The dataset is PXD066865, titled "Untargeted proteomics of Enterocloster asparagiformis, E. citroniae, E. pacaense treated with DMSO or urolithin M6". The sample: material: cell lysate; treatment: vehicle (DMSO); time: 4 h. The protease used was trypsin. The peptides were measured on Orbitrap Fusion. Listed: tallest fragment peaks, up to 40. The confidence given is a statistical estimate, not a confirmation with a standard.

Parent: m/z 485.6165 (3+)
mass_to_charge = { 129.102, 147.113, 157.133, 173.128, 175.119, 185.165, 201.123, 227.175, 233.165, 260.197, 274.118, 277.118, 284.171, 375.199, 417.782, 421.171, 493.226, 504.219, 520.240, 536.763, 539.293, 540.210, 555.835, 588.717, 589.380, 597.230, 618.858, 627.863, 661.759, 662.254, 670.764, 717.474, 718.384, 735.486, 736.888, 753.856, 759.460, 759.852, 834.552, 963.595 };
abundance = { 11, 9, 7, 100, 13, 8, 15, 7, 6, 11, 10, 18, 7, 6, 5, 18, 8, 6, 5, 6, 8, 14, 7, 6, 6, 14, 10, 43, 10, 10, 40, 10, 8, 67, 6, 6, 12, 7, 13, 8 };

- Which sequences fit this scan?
  SIGSFEVPIKLHK (99%)

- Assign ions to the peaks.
  129.10 = y1-H2O, 147.11 = y1, 173.13 = a2, 201.12 = b2, 277.12 = int(FE), 284.17 = y2, 417.78 = y7++, 421.17 = int(GSFE), 555.84 = y9++, 589.38 = int(PIKLH), 618.86 = y11-H2O++, 627.86 = y11++, 735.49 = y6, 834.55 = y7, 963.60 = y8

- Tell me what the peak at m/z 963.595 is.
  That peak, m/z 963.595, is y8: the last 8 residues (EVPIKLHK), charge 1+.

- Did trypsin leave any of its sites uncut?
  Missed after K10; count 1.

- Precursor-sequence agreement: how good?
  The m/z calculates to 485.6170, so the error is -1.1 ppm.

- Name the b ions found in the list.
  b2.